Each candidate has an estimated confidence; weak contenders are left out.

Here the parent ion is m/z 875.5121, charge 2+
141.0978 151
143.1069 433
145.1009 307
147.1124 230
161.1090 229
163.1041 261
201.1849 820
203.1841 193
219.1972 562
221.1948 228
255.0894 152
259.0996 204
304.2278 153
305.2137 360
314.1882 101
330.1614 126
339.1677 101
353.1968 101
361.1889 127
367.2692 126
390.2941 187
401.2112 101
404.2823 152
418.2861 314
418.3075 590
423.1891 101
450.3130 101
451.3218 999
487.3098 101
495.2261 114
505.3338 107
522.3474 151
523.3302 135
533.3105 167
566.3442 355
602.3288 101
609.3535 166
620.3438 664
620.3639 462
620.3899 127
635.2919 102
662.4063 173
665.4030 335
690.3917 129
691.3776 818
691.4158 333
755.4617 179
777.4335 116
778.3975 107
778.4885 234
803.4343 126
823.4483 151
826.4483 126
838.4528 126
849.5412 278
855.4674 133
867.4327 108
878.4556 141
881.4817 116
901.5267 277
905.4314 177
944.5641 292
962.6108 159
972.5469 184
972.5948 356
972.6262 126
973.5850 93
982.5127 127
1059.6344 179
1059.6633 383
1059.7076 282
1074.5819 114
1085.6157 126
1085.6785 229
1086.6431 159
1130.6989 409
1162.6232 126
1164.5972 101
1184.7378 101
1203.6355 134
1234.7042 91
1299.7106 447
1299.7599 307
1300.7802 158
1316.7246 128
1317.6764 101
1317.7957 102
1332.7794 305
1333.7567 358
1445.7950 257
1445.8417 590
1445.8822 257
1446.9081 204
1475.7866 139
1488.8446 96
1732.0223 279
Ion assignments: y1 at 451.3218; b4 at 691.3776; b3 at 620.3639; y8 at 1130.6989; y7 at 1059.6633; whole tag at 305.2137; y2 at 566.3442; y3 at 665.4030; b1 at 418.2861; b10 at 1299.7599; y10 at 1332.7794; a7 at 944.5641; y5 at 849.5412; b6 at 901.5267; y4 at 778.4885; b8 at 1085.6785; a1 at 390.2941; b7 at 972.5469; internal PLAIVD at 609.3535; y6 at 962.6108; b10 isotope at 1300.7802; b2 at 505.3338; b3-H2O at 602.3288; b9 at 1184.7378; b2-H2O at 487.3098
Peptide candidates:
  [+304.2054]-LSDAPLAIVDK[+304.2054] - 0.99
Mods: an iTRAQ 8-plex tag on the N-terminus and an iTRAQ 8-plex tag on K11; Precursor error: -22.9 ppm; Cleavages seen: 10 of 10; Measured neutral mass: 1749.010 Da

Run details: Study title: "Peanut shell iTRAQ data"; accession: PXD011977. The sample was prepared from Arachis hypogaea. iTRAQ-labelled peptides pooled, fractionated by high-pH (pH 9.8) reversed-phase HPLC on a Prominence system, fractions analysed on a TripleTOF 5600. Sample conditions: run type: fraction series; material: shell; extract: high-pH reversed-phase peptide fraction; itraq channels: mixed treatment conditions. Proteins were cut into peptides with trypsin. MS used: TripleTOF 5600.